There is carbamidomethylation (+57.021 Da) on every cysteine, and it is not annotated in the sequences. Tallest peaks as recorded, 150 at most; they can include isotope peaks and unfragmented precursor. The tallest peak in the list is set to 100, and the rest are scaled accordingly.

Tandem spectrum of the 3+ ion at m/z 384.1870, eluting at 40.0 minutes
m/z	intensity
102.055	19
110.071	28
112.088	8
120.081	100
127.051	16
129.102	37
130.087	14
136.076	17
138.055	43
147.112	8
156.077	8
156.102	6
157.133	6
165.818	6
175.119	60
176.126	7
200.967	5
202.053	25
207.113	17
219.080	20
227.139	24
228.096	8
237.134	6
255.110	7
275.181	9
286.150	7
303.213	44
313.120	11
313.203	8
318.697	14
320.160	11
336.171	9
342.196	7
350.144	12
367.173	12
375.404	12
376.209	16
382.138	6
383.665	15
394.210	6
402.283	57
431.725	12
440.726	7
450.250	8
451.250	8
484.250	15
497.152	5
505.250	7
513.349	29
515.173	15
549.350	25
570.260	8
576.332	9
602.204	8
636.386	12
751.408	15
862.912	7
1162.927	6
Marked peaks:
175.119,y1+
303.213,y2+
402.283,y3+
549.350,y4+
275.181,y4++
636.386,y5+
318.697,y5++
751.408,y6+
376.209,y6++
440.726,y7++
484.250,y8++
127.051,b2+
515.173,b6+
602.204,b7+
431.725,y7-H2O++
382.138,b5-H2O+
156.077,a3+
102.055,imm. E
112.088,imm. R-NH3
120.081,imm. F
Sequences that fit:
  GS[-18.0106]GSEDSFVKR (85%)
  anything else (15%)
PTMs: dehydration on S2 | Calculated mass: 1149.5415 Da | Intensity explained: 49% | Cleavages seen: 9 of 10 | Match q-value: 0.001 | Protein: F(1)-ATPase inhibitor IF(1), mitochondrial (INH1, P01097) | Residues: 32-42 | Taxon: Saccharomyces cerevisiae | Neutral mass: 1149.539 Da | Residues the ladder does not order: G1-S2

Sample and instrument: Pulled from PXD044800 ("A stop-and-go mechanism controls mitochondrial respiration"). The sample was taken from Saccharomyces cerevisiae. Mitochondria solubilised in digitonin for blue-native PAGE slices, or in Laemmli buffer for SDS-PAGE sections; in-gel tryptic digestion; nano-LC C18 reversed phase; Orbitrap Exploris 480, positive mode, data-dependent HCD MS/MS, label-free. Recorded for this sample: material: mitochondria. Cleaved with trypsin. Measurements were performed with Orbitrap Exploris 480 as the instrument.